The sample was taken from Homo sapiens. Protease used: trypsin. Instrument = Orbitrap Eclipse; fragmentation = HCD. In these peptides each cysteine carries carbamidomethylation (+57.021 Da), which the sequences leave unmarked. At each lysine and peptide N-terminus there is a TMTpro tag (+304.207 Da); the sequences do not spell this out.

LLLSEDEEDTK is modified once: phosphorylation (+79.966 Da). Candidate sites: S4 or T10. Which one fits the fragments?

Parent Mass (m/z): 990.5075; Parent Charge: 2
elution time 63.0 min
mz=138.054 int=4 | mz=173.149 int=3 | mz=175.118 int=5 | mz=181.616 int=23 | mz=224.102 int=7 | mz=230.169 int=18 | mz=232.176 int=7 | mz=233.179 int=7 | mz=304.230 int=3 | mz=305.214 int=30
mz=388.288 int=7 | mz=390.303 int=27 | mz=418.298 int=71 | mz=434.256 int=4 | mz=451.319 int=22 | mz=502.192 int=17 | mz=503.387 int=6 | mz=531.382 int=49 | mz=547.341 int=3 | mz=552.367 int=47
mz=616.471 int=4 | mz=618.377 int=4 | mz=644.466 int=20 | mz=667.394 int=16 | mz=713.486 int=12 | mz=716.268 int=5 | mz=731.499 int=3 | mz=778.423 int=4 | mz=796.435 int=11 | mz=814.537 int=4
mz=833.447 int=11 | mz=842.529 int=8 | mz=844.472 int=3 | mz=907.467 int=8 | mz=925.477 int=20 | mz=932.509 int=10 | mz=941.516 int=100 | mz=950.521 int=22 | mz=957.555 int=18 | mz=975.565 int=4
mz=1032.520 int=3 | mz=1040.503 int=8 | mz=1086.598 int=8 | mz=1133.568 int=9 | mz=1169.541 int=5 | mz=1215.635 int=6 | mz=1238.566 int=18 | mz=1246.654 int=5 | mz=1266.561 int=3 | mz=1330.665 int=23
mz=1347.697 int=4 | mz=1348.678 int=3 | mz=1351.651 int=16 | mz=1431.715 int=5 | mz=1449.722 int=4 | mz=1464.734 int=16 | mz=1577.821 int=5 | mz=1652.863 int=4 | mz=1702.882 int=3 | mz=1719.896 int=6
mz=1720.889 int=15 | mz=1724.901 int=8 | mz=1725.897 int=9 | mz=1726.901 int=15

Agreement with y2 at 552.367, y3 at 667.394 and y5 at 925.477 is found for S4 but not for T10. S4 is the modified position, so the peptide reads LLLS(ph)EDEEDTK.

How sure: very strong
Annotation: cleaved tag = 305.214 | a1 = 390.303 | b1 = 418.298 | y1 = 451.319 | a2 = 503.387 | b2 = 531.382 | y2 = 552.367 | a3 = 616.471 | b3 = 644.466 | y3 = 667.394 | b4-98 = 713.486 | y4-18 = 778.423 | y4 = 796.435 | b5-98 = 842.529 | y5-18 = 907.467 | y5 = 925.477 | precursor-98^2+ = 941.516 | b6-98 = 957.555 | y6 = 1040.503 | b7-98 = 1086.598 | y7 = 1169.541 | b8-98 = 1215.635 | y8-98 = 1238.566 | b9-98 = 1330.665 | y9-98 = 1351.651 | b10-98 = 1431.715 | y10-98 = 1464.734